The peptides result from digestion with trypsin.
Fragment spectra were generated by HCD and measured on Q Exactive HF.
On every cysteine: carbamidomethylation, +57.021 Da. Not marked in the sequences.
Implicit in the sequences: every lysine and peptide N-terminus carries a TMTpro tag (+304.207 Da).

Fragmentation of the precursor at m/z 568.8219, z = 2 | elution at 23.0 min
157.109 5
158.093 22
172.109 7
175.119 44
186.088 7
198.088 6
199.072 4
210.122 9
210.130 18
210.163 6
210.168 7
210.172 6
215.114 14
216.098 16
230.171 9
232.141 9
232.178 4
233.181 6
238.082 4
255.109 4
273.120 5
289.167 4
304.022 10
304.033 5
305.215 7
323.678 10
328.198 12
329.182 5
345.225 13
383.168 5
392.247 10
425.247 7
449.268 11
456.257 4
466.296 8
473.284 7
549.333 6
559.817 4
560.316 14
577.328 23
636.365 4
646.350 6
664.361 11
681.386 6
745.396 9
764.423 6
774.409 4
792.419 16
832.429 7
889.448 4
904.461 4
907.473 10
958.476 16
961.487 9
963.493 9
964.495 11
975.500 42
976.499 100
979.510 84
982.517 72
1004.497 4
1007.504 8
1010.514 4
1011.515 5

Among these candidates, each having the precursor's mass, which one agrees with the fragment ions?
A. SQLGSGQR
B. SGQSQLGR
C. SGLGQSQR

Pick B, SGQSQLGR.

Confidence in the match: almost certain, 99%
Peak assignments: 175.12 y1, 577.33 b3, 158.09 y1-17, 792.42 b5, 560.32 y5, 215.11 y2-17, 345.23 y3, 328.20 y3-17, 664.36 b4, 449.27 b2, 392.25 b1, 232.14 y2, 745.40 y7, 473.28 y4, 305.22 whole tag, 549.33 a3, 764.42 a5, 646.35 b4-18, 273.12 GQS internal, 157.11 y1-18, 329.18 SQL internal, 255.11 GQS-18 internal, 636.37 a4, 774.41 b5-18, 559.82 precursor-18^2+, 456.26 y4-17